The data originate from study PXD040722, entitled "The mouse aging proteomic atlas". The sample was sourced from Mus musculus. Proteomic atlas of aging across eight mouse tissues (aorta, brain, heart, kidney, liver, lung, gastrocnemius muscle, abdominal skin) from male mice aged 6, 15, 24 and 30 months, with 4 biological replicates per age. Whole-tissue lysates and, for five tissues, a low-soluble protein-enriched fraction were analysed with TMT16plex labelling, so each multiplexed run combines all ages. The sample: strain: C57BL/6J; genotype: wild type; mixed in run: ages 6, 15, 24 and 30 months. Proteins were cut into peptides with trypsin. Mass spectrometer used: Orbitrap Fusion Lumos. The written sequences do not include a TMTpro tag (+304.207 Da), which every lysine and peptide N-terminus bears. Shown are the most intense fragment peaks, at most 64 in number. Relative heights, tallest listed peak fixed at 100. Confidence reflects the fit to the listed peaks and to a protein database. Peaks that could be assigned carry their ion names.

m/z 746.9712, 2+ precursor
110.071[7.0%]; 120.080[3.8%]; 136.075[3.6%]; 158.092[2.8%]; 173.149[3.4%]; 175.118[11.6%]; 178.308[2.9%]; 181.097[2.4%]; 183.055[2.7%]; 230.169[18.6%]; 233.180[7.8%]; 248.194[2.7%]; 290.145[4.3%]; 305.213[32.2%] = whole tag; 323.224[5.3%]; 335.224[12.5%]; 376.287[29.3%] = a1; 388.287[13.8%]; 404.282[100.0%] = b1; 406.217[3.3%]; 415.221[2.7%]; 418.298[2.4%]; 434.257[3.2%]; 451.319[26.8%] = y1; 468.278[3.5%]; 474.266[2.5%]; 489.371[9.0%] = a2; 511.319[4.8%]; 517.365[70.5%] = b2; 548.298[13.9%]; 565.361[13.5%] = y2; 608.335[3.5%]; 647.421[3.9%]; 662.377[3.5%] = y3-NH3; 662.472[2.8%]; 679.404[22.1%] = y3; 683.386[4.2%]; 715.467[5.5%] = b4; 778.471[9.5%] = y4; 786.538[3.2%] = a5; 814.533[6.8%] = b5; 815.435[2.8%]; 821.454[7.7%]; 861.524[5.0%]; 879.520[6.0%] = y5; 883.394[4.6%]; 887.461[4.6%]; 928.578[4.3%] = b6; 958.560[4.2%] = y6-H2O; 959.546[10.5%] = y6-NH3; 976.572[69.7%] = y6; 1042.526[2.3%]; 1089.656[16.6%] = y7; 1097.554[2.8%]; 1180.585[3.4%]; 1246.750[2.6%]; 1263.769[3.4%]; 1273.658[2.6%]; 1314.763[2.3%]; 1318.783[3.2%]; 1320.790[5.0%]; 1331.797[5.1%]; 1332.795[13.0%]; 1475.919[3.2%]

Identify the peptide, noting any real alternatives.
VIPTVNNK (secure, 99%)

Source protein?
InaD-like protein (Patj, Q63ZW7), residues 1171 to 1178.